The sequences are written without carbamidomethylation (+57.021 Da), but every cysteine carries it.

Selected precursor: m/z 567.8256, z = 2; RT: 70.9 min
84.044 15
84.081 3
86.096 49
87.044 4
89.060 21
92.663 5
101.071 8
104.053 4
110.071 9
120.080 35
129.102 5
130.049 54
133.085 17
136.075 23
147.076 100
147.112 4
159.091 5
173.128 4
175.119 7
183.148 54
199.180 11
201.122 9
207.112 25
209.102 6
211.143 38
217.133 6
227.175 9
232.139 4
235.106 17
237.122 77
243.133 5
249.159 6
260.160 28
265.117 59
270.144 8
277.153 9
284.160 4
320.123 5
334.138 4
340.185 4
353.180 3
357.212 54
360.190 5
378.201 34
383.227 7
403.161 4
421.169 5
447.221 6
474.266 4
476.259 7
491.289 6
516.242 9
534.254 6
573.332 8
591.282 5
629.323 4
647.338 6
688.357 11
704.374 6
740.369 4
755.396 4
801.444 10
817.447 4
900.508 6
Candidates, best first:
  TYLISSIPLQ, probability 99%
Modified residues: none | Mass error: +3.0 ppm | Share of listed intensity explained: 68% | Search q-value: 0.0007 | Species: Homo sapiens | Order not shown by the fragments: T1-Y2, S5-I7
Ions assigned:
84.044  imm(Q-NH3)
86.096  imm(L/I)
101.071  imm(Q)
130.049  y1-NH3
136.075  imm(Y)
147.076  y1
173.128  internal-IS-CO
183.148  internal-IP-CO
199.180  internal-LI-CO
201.122  internal-IS
211.143  internal-IP
227.175  internal-LI
237.122  a2
243.133  y2-NH3
249.159  internal-YL-CO
260.160  y2
265.117  b2
277.153  internal-YL
340.185  y3-NH3
357.212  y3
360.190  b3-H2O
378.201  b3
491.289  b4
647.338  b6-H2O

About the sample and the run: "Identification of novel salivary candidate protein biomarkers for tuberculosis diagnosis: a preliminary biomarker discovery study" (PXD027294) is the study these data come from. The sample was taken from Homo sapiens. Sample details: material: saliva. Proteins were subjected to digestion with trypsin. Acquisition: HCD on Q Exactive.